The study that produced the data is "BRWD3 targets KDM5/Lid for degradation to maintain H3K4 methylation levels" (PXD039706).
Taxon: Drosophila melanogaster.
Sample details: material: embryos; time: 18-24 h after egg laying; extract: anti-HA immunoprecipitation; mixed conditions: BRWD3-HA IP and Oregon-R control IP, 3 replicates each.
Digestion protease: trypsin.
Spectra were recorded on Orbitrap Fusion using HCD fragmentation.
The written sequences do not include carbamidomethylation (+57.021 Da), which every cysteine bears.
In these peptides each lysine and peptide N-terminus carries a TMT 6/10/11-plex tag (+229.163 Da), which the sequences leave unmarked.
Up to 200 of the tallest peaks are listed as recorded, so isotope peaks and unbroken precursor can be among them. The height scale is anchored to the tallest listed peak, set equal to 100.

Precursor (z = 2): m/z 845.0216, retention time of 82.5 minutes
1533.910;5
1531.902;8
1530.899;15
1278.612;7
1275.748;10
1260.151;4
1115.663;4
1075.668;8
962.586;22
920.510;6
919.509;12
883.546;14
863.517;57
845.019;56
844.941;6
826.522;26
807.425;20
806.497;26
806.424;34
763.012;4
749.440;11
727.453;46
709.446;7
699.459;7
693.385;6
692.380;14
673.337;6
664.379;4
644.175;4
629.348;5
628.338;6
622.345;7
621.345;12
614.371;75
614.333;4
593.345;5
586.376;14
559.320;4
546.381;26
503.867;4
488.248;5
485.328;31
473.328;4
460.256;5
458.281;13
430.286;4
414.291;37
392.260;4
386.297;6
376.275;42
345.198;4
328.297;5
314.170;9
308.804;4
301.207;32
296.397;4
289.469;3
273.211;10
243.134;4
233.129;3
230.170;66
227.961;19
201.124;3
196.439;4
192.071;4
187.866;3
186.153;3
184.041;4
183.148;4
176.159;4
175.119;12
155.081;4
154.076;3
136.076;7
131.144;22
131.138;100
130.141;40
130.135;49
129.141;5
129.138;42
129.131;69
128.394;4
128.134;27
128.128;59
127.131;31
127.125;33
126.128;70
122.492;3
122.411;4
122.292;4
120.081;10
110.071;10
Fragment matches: reporter ion 126.13, reporter ion 127.13, reporter ion 127.13, reporter ion 128.13, reporter ion 128.13, reporter ion 129.13, reporter ion 129.14, reporter ion 129.14, reporter ion 130.14, reporter ion 130.14, reporter ion 131.14, reporter ion 131.14, immonium Y 136.08, GP internal 155.08, intact tag 230.17, EL internal 243.13, a1+ 273.21, b1+ 301.21, LAE internal 314.17, y1+ 376.28, a2+ 386.30, b2+ 414.29, b3+ 485.33, y3+ 546.38, a4+ 586.38, b4+ 614.37, a5+ 699.46, y4+ 709.45, b5+ 727.45, y5+ 806.50, b6+ 826.52, precursor++ 845.02, y6+ 863.52, b7+ 883.55, y7+ 962.59, y8+ 1075.67, y10+ 1275.75
Top hit: ALAELVGPYGIK
Posterior probability: 99%
Modifications: only the fixed ones
Formula: C74[13C]8H135N15[15N]2O20
Precursor error: +0.5 ppm
Share of listed intensity explained: 76%
Backbone bonds with an ion: 10 of 11
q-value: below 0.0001
Protein: Membrane-associated protein Hem (Hem, P55162)
Protein positions: 838-849
Order taken from the database: G10-I11